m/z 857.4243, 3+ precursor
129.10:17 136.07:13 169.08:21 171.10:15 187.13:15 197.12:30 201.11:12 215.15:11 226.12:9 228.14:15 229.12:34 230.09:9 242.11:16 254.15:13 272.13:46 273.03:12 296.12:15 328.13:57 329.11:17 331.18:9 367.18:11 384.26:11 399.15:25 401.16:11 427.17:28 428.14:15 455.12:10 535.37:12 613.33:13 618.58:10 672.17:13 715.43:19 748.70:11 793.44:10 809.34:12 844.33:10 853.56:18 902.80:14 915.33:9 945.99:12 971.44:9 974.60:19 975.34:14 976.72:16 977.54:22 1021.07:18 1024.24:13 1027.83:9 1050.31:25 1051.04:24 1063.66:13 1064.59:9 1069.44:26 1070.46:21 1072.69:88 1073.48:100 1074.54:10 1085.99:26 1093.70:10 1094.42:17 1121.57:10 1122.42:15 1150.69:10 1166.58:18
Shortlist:
#1 VPMVPVGWSEMQC[Carbamidomethyl]PQTTIKEPR (firm, 99%)
Chemical formula: C112H180N30O33S3 | Precursor mass error: +0.8 ppm | Share of listed intensity explained: 37% | Bond coverage: 10 of 21 | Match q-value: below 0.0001
Annotation:
  272.13 y2 +PR
  401.16 y3 +E
  201.11 y3++
  1069.44 y9
  535.37 y9++
  809.34 y13++
  945.99 y15++ +WS
  974.60 y16++ +G
  1024.24 y17++ +V
  1072.69 y18++ +P
  197.12 b2 +VP
  328.13 b3 +M
  427.17 b4 +V
  1085.99 b19++
  254.15 y2-H2O
  169.08 a2
  1070.46 y9 isotope

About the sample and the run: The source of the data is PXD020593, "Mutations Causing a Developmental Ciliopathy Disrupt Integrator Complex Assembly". Species listed for the study: Drosophila melanogaster and Homo sapiens. The protease used was trypsin. For these measurements the instrument was Orbitrap Fusion. Fragment masses are of low resolution, good to about 0.5 m/z.